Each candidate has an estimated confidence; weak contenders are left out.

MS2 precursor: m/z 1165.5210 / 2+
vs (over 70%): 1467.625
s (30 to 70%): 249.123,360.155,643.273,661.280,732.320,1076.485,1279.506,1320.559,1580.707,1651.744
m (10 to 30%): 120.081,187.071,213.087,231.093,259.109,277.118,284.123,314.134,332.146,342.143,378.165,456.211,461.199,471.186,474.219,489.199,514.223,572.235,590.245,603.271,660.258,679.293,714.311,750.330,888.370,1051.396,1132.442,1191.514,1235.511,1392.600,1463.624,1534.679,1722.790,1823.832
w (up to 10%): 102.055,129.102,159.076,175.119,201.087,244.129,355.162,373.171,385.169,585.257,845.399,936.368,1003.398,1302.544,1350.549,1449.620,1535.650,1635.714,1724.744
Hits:
* EFTETAAIFEDGSREDDIDAV, near certain
PTMs: none
Chemical formula: C99H148N24O41
Calculated mass: 2329.0234 Da
Explained intensity: 61%
Source protein: Flavin-containing monooxygenase 5 (FMO5, P49326)
Location: 306-326
Taxon: Homo sapiens
Order taken from the database: E1-F2, G12-V21
Matched peaks:
m/z 1467.63: y13
m/z 1076.49: y10
m/z 1580.71: y14
m/z 1651.74: y15
m/z 249.12: a2
m/z 732.32: b7-18
m/z 360.16: b3-18
m/z 1320.56: y12
m/z 661.28: b6-18
m/z 1191.51: y11
m/z 314.13: internal TET-18
m/z 750.33: b7
m/z 277.12: b2
m/z 1722.79: y16
m/z 120.08: imm(F)
m/z 187.07: internal DA
m/z 332.15: internal TET
m/z 378.17: b3
m/z 259.11: b2-18
m/z 590.25: b5-18
m/z 489.20: b4-18
m/z 1823.83: y17
m/z 679.29: b6
m/z 244.13: internal TAA
m/z 845.40: b8-18
m/z 159.08: internal DA-28
m/z 373.17: internal ETAA
m/z 102.06: a1
m/z 1302.54: y12-18
m/z 1449.62: y13-18

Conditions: Material from Homo sapiens was analysed. Sample conditions: material: liver tissue; method: LC-MS/MS, Q Exactive HF. Dissociation method: HCD.